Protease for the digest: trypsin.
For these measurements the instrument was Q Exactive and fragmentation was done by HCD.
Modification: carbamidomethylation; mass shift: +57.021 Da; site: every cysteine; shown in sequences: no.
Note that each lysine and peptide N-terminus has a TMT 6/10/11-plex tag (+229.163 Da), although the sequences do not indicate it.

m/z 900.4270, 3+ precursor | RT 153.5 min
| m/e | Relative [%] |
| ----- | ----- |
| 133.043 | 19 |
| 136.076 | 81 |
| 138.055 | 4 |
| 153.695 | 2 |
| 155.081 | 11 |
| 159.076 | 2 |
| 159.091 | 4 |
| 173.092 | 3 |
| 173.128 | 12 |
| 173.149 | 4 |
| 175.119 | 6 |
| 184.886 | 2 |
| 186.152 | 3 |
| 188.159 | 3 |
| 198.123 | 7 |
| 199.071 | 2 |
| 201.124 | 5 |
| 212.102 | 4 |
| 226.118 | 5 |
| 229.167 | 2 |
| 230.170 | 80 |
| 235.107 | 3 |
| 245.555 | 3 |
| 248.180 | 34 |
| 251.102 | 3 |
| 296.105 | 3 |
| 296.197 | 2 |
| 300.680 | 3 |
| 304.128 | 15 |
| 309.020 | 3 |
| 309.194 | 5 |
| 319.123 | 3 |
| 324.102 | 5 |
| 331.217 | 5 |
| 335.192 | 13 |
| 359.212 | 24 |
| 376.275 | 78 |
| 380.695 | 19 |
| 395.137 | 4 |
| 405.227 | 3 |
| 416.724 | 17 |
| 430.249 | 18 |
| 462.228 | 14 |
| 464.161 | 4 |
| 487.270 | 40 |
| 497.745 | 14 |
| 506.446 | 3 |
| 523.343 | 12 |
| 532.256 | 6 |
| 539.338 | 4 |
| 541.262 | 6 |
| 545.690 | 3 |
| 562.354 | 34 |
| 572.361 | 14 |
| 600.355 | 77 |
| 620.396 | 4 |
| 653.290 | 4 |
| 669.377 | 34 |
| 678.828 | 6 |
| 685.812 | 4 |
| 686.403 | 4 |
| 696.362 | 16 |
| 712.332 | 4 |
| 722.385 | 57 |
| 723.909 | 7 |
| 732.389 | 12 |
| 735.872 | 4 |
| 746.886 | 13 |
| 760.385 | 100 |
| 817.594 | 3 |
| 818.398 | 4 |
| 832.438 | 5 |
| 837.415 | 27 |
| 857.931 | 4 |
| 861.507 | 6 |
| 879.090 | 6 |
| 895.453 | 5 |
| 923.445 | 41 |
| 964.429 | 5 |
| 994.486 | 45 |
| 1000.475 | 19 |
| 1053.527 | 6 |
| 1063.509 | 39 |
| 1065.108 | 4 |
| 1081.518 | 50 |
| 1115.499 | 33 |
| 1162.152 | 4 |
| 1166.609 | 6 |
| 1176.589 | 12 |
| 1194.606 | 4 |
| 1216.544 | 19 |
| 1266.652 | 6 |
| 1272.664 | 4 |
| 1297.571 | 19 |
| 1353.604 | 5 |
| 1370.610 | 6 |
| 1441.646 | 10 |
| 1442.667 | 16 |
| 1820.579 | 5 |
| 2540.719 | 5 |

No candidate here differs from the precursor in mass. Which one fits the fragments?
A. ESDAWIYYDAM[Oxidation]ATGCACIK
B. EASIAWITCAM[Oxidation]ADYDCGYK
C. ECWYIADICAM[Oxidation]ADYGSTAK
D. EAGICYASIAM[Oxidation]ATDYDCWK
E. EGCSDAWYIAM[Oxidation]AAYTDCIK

D, which is EAGICYASIAM[Oxidation]ATDYDCWK. Totals of matched b and y ions: 4 for A, 4 for B, 2 for C, 16 for D and 2 for E.

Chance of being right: 99%
Peak assignments: 376.275: y1, 562.354: y2, 722.385: y3, 837.415: y4, 1000.475: y5, 1115.499: y6, 1216.544: y7, 359.212: b1, 430.249: b2, 487.270: b3, 600.355: b4, 760.385: b5, 923.445: b6, 994.486: b7, 1081.518: b8, 1194.606: b9, 1063.509: b8-H2O, 1176.589: b9-H2O, 331.217: a1, 572.361: a4, 732.389: a5, 895.453: a6, 1053.527: a8, 1166.609: a9, 879.090: precursor-CH4SO+++, 155.081: internal AT-H2O, 159.076: internal AS, 173.092: internal AT, 173.128: internal SI-CO, 201.124: internal SI, 235.107: internal YA, 296.105: internal CY-CO, 324.102: internal CY, 395.137: internal CYA, 133.043: C(cam) immonium, 136.076: Y immonium, 159.091: W immonium, 230.170: cleaved tag